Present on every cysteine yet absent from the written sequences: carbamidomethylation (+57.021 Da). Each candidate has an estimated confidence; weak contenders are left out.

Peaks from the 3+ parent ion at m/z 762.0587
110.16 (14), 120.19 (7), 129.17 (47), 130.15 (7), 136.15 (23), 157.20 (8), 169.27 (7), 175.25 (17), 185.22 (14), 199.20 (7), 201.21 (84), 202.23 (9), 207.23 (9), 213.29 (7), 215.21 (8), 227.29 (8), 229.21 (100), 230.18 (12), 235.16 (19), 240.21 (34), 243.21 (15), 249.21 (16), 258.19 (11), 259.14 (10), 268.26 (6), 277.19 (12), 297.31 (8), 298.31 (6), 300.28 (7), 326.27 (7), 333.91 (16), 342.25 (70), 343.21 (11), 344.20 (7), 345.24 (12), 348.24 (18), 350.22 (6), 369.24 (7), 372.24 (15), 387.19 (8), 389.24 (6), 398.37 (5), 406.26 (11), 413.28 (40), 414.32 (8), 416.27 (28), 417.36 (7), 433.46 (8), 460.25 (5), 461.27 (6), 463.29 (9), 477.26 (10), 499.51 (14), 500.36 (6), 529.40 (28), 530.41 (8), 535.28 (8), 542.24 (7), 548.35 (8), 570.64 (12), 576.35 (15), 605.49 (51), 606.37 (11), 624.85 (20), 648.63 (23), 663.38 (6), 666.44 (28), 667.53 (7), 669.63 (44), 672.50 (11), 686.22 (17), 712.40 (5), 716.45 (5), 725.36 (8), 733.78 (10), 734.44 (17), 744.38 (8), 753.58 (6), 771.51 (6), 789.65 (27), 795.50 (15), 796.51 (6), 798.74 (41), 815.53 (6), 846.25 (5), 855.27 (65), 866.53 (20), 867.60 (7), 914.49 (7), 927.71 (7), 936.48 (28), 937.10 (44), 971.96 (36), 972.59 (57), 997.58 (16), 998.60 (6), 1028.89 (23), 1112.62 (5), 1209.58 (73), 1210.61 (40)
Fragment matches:
175.25	y1 +R
345.24	y3 +AV
416.27	y4 +A
529.40	y5 +L
666.44	y6 +H
333.91	y6^2
795.50	y7 +E
866.53	y8 +A
997.58	y9 +M
499.51	y9^2
1112.62	y10 +D
1209.58	y11 +P
605.49	y11^2
669.63	y12^2 +K
733.78	y13^2 +E
798.74	y14^2 +E
855.27	y15^2 +L
570.64	y15^3
936.48	y16^2 +Y
624.85	y16^3
971.96	y17^2 +A
648.63	y17^3
1028.89	y18^2 +I
686.22	y18^3
229.21	b2 +DL
342.25	b3 +I
413.28	b4 +A
576.35	b5 +Y
157.20	y1-H2O
201.21	a2
110.16	immonium H
136.15	immonium Y
414.32	b4 iso1
417.36	y4 iso1
530.41	y5 iso1
667.53	y6 iso1
796.51	y7 iso1
867.60	y8 iso1
998.60	y9 iso1
1210.61	y11 iso1
Putative peptide: DLIAYLEEKPDMAEHLAAVR (confidence 99%)
Modified residues: none; Molecular formula: C101H162N26O32S; Calculated monoisotopic mass: 2283.1569 Da; Share of listed intensity explained: 61%; Bond coverage: 17 of 19; Observed mass: 2283.154 Da

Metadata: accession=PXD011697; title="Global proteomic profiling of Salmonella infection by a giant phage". Sample species: Salmonella phage SPN3US. The sample: material: cells; medium: M9CA medium with glucose. The proteins were cleaved with trypsin. The instrument in this experiment was Orbitrap Fusion Lumos. Low-resolution MS/MS; allow 0.5 m/z on fragment masses.